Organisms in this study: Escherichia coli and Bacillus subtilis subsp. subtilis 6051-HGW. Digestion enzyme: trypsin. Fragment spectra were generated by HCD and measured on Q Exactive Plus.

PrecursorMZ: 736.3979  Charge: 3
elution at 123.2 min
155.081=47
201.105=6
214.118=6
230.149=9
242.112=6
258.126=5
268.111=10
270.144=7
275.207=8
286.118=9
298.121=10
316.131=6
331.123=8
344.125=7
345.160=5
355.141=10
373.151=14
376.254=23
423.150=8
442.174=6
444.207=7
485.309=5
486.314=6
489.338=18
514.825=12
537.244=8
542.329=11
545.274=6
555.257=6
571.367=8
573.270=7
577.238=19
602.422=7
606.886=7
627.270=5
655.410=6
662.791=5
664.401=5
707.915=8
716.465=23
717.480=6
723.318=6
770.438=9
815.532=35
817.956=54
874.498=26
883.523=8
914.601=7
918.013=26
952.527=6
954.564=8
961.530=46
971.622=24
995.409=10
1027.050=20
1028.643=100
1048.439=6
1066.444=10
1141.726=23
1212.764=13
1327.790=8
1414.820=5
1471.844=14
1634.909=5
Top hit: GPMSSLYGSDALGGVVNIITKK (firm, 99%)
Molecular formula: C97H163N25O31S
Share of listed intensity explained: 85%
Organism: Escherichia coli
Order not fixed by the main ion series: G1-P2
Identified fragments:
m/z 155.081: b2
m/z 214.118: int VN
m/z 230.149: int TK
m/z 258.126: a3
m/z 268.111: b3-H2O
m/z 275.207: y2
m/z 286.118: b3
m/z 298.121: int PMS-H2O
m/z 316.131: int PMS
m/z 331.123: int GSDA
m/z 345.160: a4
m/z 355.141: b4-H2O
m/z 373.151: b4
m/z 376.254: y3
m/z 423.150: int YGSD
m/z 442.174: b5-H2O
m/z 486.314: y9 2+
m/z 489.338: y4
m/z 514.825: y10 2+
m/z 545.274: a6
m/z 555.257: b6-H2O
m/z 571.367: y11 2+
m/z 573.270: b6
m/z 602.422: y5
m/z 606.886: y12 2+
m/z 664.401: y13 2+
m/z 707.915: y14 2+
m/z 716.465: y6
m/z 815.532: y7
m/z 817.956: y16 2+
m/z 874.498: y17 2+
m/z 914.601: y8
m/z 918.013: y18 2+
m/z 952.527: y19-H2O 2+
m/z 961.530: y19 2+
m/z 971.622: y9
m/z 995.409: b10
m/z 1027.050: y20 2+
m/z 1028.643: y10
m/z 1048.439: b11-H2O
m/z 1066.444: b11
m/z 1141.726: y11
m/z 1212.764: y12
m/z 1327.790: y13
m/z 1414.820: y14
m/z 1471.844: y15
m/z 1634.909: y16